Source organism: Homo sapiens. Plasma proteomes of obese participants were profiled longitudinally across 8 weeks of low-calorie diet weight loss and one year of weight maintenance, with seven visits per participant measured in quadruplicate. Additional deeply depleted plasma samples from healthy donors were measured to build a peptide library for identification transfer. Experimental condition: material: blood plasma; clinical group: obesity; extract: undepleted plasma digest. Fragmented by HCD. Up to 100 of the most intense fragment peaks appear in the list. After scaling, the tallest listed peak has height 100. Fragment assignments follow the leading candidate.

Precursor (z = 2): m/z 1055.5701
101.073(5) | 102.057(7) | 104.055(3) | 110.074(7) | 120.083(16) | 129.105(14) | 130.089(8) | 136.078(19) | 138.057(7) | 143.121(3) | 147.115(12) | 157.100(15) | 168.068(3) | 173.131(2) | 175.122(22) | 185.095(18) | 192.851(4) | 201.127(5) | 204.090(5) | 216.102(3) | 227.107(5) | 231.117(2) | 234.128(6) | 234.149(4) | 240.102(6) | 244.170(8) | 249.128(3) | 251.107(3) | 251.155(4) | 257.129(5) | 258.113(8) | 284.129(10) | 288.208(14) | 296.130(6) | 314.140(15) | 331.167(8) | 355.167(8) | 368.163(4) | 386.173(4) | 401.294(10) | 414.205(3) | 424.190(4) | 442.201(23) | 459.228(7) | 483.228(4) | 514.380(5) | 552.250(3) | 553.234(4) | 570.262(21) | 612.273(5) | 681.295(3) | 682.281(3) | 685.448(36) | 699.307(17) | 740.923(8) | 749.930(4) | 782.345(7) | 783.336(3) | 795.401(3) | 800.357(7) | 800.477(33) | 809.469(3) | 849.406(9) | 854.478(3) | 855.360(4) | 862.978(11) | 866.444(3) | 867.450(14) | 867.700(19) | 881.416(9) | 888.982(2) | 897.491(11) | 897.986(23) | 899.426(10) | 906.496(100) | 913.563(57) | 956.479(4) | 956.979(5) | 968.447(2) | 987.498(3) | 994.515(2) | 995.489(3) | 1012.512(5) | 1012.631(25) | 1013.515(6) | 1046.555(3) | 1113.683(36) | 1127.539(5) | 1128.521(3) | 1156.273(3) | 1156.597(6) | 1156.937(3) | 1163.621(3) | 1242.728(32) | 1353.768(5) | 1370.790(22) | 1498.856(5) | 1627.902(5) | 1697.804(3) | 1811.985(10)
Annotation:
- 175.122: y1+
- 288.208: y2+
- 401.294: y3+
- 514.380: y4+
- 685.448: y6+
- 800.477: y7+
- 913.563: y8+
- 1012.631: y9+
- 1113.683: y10+
- 1242.728: y11+
- 1370.790: y12+
- 1498.856: y13+
- 749.930: y13++
- 1627.902: y14+
- 862.978: y15++
- 1811.985: y16+
- 906.496: y16++
- 1353.768: y12-NH3+
- 740.923: y13-H2O++
- 897.491: y16-H2O++
- 897.986: y16-NH3++
- 157.100: internal SP-CO
- 173.131: internal TV-CO
- 185.095: internal SP
- 201.127: internal TV
- 227.107: internal PE
- 240.102: internal EQ-H2O
- 257.129: internal QQ
- 258.113: internal EQ
- 296.130: internal SPE-H2O
- 314.140: internal SPE
- 355.167: internal PEQ
- 368.163: internal EQQ-H2O
- 386.173: internal EQQ
- 442.201: internal SPEQ
- 483.228: internal PEQQ
- 612.273: internal PEQQE
- 101.073: imm(Q)
- 102.057: imm(E)
What it could be:
1. [Acetyl]-QKSPEQQETVLDGNLIIR (confidence 98%)
Chemical formula: C90H152N26O32
Calculated monoisotopic mass: 2109.1066 Da
Explained intensity: 62%
Cleavages seen: 15 of 17
Order not fixed by the main ion series: Q1-K2, G13-N14